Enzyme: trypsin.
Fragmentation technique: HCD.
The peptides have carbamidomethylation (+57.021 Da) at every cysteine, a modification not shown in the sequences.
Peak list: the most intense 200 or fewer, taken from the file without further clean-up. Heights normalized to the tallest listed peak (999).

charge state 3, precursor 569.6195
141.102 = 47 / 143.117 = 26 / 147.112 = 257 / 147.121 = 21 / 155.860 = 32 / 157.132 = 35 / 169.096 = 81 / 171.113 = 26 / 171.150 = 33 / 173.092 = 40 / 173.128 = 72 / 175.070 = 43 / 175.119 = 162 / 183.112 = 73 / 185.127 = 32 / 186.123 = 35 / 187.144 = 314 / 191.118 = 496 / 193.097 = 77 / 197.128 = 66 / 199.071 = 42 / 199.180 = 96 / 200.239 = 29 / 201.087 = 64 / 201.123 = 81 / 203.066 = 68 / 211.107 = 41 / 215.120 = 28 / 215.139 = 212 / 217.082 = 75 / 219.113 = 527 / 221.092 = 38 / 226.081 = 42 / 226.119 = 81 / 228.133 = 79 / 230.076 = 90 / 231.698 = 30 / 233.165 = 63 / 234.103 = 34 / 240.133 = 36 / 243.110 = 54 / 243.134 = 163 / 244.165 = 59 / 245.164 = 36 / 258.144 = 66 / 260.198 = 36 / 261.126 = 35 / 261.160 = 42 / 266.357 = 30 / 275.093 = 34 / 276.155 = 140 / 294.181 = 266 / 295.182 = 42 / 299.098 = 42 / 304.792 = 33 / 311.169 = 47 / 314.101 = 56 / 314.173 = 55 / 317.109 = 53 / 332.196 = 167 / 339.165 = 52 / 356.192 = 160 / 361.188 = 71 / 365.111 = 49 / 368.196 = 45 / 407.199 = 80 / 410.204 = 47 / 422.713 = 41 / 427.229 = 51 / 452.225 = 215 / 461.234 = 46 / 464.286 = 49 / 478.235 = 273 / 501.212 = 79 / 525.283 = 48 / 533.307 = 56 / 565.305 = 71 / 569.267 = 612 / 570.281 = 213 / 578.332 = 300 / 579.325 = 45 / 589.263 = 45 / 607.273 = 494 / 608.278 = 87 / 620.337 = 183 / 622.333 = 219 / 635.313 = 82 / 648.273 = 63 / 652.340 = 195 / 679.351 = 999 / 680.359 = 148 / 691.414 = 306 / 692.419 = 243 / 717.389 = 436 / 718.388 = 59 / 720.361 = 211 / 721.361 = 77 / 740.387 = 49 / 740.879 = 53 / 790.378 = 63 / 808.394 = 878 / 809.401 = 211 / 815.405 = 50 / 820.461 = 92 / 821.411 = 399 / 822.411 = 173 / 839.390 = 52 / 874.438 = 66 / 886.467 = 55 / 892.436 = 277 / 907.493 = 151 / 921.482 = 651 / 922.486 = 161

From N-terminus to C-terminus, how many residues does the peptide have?
A total of 16 residues.

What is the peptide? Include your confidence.
LNQAPAGYATIEAMEK
P(correct): 0.99

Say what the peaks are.
mz,ion
147.112,y1
211.107,b2-NH3
226.119,int(PAG)
228.133,b2
240.133,int(APA)
258.144,y2-H2O
276.155,y2
314.173,int(IEA)
339.165,b3-NH3
356.192,b3
407.199,y3
410.204,b4-NH3
427.229,b4
478.235,y4
589.263,y5-H2O
607.273,y5
608.278,y5 M+1
635.313,b7-NH3
652.340,b7
720.361,y6
721.361,y6 M+1
815.405,b8
821.411,y7
822.411,y7 M+1
874.438,y8-H2O
892.436,y8
Apparently also in the isolation window: HTDFFLTEPSSSALR, charge 3, m/z 569.95; its peaks: y1 175.119, b4 501.212, y5 533.307, y6 620.337, b5 648.273, y7 717.389